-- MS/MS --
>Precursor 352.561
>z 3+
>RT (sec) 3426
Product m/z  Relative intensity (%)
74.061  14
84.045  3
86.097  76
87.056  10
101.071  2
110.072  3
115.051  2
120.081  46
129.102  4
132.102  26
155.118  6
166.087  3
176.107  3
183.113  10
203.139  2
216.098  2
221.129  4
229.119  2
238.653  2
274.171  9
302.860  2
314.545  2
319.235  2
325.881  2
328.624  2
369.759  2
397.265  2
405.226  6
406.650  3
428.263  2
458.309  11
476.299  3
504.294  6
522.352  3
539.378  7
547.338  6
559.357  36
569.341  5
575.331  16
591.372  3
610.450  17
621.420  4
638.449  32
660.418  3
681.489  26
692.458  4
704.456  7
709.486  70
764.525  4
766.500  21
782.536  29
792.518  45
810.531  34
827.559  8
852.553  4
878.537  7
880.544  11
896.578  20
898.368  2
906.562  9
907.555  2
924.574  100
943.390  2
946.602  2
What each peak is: y1 = 132.102 | b4 = 539.378 | b5 = 638.449 | b6 = 709.486 | b7 = 810.531 | b8 = 924.574 | y2-17 = 229.119 | b4-17 = 522.352 | b5-17 = 621.420 | b6-17 = 692.458 | b7-18 = 792.518 | b8-18 = 906.562 | b8-17 = 907.555 | a5 = 610.450 | a6 = 681.489 | a7 = 782.536 | a8 = 896.578 | internal-TN = 216.098 | immonium T = 74.061 | immonium L/I = 86.097 | immonium N = 87.056
Putative IDs:
  RRILVATNL 0.99
Intensity explained: 65% | Residues whose order the peaks leave open: R1-L4

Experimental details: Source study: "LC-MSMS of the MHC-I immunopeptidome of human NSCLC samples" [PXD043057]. The biological source of the sample is Homo sapiens. The sample: material: lung tumor tissue; clinical group: non-small cell lung carcinoma; extract: MHC class I immunoprecipitation (W6/32), eluted peptides. Take into account that no protease digestion was applied to these peptides. Tandem mass spectra were obtained on orbitrap.